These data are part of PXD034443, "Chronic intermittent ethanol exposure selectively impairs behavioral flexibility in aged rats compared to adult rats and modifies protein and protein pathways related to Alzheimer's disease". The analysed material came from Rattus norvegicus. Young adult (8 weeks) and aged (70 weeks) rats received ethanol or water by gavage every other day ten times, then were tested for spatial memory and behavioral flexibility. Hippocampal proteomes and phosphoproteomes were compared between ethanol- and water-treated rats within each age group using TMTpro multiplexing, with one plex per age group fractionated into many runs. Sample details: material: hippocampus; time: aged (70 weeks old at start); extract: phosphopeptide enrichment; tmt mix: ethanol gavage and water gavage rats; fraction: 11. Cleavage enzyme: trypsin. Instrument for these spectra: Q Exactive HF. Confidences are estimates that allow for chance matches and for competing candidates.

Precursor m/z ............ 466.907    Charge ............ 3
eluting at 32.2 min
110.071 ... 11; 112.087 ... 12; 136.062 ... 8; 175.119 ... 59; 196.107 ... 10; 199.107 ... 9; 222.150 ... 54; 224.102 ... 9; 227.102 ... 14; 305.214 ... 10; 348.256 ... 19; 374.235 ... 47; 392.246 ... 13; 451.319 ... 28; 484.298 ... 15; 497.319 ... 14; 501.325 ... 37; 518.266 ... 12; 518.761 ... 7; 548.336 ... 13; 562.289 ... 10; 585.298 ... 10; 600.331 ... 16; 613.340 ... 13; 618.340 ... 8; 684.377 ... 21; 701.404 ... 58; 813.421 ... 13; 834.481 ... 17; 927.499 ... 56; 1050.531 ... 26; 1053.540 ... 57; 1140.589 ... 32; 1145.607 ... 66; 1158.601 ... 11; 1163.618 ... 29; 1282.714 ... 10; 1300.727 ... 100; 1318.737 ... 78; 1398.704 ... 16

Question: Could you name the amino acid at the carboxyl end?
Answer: It is arginine (R).

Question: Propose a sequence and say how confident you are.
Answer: [+304.2071]-S[+79.9663]PEAEAVRR, 0.99

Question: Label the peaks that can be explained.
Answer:
| m/z | ion |
|---|---|
| 112.09 | imm. R-NH3 |
| 175.12 | y1 |
| 305.21 | whole tag |
| 484.30 | y4-NH3 |
| 501.33 | y4 |
| 600.33 | b3-H3PO4 |
| 613.34 | y5-NH3 |
| 684.38 | y6-NH3 |
| 701.40 | y6 |
| 813.42 | y7-NH3 |
| 927.50 | y8 |
| 1398.70 | prec |

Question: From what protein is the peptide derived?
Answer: Spectrin, beta, non-erythrocytic 4 (Sptbn4, A0A0G2K677), residues 1630 to 1638 (shared; other genes: 1).

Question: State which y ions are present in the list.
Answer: y1, y4, y6 and y8.

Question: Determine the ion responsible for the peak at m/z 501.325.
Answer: Peak at m/z 501.325, assigned y4: the last 4 residues (AVRR), charge 1+.

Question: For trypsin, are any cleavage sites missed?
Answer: 1: after R8.